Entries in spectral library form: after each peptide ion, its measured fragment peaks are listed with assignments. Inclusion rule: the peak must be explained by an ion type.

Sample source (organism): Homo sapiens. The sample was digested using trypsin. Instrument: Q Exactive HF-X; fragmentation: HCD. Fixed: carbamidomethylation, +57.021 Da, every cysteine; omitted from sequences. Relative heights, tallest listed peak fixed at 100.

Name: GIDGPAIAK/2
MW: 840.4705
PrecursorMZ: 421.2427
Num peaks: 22
127.087 2 internal GP-CO
129.102 6 y1-H2O
130.087 2 y1-NH3
143.118 100 a2
147.113 4 y1
155.082 1 internal GP
169.097 2 internal PA
171.113 15 b2
218.150 9 y2
226.118 3 internal GPA
250.165 1 y5++
270.108 4 internal DGP
282.181 1 internal PAI
286.139 2 b3
331.233 6 y3
339.202 2 internal GPAI
341.145 11 internal DGPA
412.235 2 precursor-H2O++
499.324 6 y5
556.346 19 y6
653.362 3 y7-H2O
671.372 44 y7
Confidence: confident

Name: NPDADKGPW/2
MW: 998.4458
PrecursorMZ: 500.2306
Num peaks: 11
159.091 47 imm. W
184.109 12 a2
205.097 18 y1
212.102 13 b2
302.150 52 y2
359.170 36 y3
443.207 100 y8++
487.271 18 y4
602.290 27 y5
673.330 46 y6
788.359 40 y7
Confidence: confident